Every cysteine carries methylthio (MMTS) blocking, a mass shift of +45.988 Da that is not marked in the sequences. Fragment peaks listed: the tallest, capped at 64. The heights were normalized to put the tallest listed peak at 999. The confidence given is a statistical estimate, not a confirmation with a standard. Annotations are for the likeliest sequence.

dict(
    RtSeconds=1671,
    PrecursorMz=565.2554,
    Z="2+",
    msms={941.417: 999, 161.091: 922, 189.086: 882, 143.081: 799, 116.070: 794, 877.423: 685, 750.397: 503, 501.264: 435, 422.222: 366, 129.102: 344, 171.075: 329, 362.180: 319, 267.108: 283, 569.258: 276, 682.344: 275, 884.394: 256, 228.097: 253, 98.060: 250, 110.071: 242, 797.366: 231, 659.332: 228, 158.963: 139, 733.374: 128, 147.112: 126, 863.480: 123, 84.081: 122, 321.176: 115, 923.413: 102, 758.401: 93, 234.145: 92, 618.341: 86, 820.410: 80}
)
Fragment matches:
m/z 84.081: imm(K-NH3)
m/z 129.102: y1-H2O
m/z 147.112: y1
m/z 161.091: a2
m/z 171.075: b2-H2O
m/z 189.086: b2
m/z 228.097: b3-H2O
m/z 234.145: y2
m/z 321.176: y3
m/z 422.222: y4
m/z 569.258: y5
m/z 618.341: y6-CH4SO
m/z 682.344: y6
m/z 733.374: y7-CH4SO
m/z 797.366: y7
m/z 877.423: y9-CH4SO
m/z 884.394: y8
m/z 923.413: y9-H2O
m/z 941.417: y9
Best match: STGSDLM(ox)TSSK, probability 99%
PTMs: oxidation on M7; Formula: C43H76N12O21S; Monoisotopic mass: 1128.4969 Da; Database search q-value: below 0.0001; From protein: Phosphate system positive regulatory protein PHO81 (PHO81, P17442); Residues: 880-890; Precursor neutral mass: 1128.496 Da; Residues whose order the peaks leave open: S1-T2

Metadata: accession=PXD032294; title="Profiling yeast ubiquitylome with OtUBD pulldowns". Organism(s): Saccharomyces cerevisiae. Conditions of this sample: material: whole cell lysate, affinity pulldown eluate; medium: YPD; time: mid-exponential phase. The peptides result from digestion with trypsin. Acquisition instrument: Q Exactive.